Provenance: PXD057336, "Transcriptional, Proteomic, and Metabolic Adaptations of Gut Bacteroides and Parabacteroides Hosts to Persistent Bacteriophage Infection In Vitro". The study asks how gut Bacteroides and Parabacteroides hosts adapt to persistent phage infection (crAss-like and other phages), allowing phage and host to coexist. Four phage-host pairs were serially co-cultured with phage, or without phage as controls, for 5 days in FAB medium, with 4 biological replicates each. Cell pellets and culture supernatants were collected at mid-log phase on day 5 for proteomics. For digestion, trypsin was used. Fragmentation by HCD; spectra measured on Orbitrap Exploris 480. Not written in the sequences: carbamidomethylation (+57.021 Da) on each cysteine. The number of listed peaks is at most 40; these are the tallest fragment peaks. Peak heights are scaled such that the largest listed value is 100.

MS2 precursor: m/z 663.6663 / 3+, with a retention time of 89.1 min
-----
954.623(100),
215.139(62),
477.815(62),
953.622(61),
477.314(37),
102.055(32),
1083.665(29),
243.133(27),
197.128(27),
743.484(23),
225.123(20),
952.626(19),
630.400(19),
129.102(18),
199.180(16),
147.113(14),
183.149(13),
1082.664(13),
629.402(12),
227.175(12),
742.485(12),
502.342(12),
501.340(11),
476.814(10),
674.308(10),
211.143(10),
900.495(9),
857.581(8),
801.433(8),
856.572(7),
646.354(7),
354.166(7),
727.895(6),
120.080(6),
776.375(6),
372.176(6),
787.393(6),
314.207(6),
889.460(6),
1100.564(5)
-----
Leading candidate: DNSAFALIGIDRDEPLDK
Est. probability: 0.60
Lower-ranked matches: none
Measured neutral mass: 1987.977 Da
Assigned peaks:
147.113 → y1
1100.564 → y9
727.895 → y13 2+
801.433 → y14 2+
129.102 → y1-H2O
102.055 → Imm-E
120.080 → Imm-F
Looks chimeric with: EIEPLLQAGLIK, charge 2, m/z 662.40; its peaks: b2 243.133, b3 372.176, y5 501.340, y6 629.402, y7 742.485